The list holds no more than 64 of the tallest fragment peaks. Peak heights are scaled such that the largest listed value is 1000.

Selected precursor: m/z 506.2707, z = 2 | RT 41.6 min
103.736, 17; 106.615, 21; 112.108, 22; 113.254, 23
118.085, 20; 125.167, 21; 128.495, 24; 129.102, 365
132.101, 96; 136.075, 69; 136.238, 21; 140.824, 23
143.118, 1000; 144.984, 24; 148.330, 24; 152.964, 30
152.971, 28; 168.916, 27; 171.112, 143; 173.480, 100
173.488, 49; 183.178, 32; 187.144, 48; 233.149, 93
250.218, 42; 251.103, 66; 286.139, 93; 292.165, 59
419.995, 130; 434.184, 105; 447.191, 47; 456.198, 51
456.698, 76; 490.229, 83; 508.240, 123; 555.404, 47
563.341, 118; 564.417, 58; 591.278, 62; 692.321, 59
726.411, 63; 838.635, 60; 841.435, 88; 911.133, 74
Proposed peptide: GIDYKTTTI, probability 0.98
PTMs: none; Matched intensity: 51%; Precursor neutral mass: 1010.527 Da; Order taken from the database: G1-I2, K5-T7
Fragment ions: 143.118 a(2) | 171.112 b(2) | 508.240 int DYKT | 563.341 y(5) | 132.101 y(1) | 286.139 b(3) | 233.149 y(2) | 841.435 y(7) | 136.075 immonium Y | 726.411 y(6) | 292.165 int YK

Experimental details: Sample origin: Homo sapiens. Sample details: run type: fraction series; strain: SK-N-MC expressing HLA-A*02:01; material: cells; health: Ewing sarcoma; treatment: untreated; extract: HLA class I peptides (bb7.2 immunoprecipitation); fraction: 4. The peptides were measured without protease digestion. MS/MS acquired on Orbitrap Fusion.